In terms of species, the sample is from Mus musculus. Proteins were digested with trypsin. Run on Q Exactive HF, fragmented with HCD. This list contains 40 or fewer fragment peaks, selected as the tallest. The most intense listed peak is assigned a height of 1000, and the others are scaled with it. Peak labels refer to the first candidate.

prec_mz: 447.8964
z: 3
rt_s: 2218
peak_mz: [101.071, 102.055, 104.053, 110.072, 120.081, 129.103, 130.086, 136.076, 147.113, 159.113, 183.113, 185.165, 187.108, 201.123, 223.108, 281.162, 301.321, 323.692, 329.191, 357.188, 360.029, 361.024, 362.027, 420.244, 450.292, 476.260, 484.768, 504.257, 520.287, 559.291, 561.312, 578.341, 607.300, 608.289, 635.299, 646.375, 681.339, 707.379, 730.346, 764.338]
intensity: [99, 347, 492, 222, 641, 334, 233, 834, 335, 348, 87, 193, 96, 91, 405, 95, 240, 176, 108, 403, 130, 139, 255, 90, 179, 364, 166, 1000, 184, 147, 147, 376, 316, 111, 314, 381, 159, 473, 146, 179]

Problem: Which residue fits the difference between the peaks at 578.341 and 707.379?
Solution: Delta = 129.038; match: glutamate (E) (residue mass 129.043).

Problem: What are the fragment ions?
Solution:
y1 +K: 147.113
y4 +QFR: 578.341
y5 +E: 707.379
b3 +REA: 357.188
b4 +F: 504.257
b5 +M: 635.299
b6 +E: 764.338
y1-H2O: 129.103
y1-NH3: 130.086
y4-NH3: 561.312
y4-NH3++: 281.162
a3: 329.191
a4: 476.260
a5: 607.300
imm. Q: 101.071
imm. E: 102.055
imm. M: 104.053
imm. F: 120.081

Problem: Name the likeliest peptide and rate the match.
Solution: REAFMEQFRK
Match probability: 99%

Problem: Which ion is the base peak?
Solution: The peak at m/z 504.257 comes from b4, that is, the first 4 residues (REAF), charge 1+.

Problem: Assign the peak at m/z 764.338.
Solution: At m/z 764.338 the ion is b6, which denotes the first 6 residues (REAFME), charge 1+.

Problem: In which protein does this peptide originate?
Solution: Tubulin gamma-1 chain (Tubg1, P83887), residues 401 to 410.